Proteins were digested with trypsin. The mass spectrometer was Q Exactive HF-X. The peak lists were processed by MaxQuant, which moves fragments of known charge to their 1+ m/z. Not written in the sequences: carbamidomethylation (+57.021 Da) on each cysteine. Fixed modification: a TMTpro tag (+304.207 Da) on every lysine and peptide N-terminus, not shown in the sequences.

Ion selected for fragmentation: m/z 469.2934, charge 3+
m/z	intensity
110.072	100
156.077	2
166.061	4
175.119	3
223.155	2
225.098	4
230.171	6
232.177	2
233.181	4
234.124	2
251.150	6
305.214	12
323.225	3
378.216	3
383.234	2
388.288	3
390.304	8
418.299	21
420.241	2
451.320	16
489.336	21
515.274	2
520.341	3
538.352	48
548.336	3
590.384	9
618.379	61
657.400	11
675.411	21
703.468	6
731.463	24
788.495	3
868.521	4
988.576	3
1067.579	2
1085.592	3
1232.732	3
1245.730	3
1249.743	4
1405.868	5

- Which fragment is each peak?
  110.072 imm. H, 223.155 internal LH-CO, 225.098 internal HS, 251.150 internal LH, 305.214 tag ion, 390.304 a_1, 418.299 b_1, 451.320 y_1, 489.336 b_2, 520.341 y_2-H2O, 538.352 y_2, 590.384 a_3, 618.379 b_3, 657.400 y_3-H2O, 675.411 y_3, 703.468 a_4, 731.463 b_4, 788.495 y_4, 868.521 b_5, 988.576 y_6, 1405.868 precursor

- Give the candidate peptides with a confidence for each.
  IAELHSK [99%]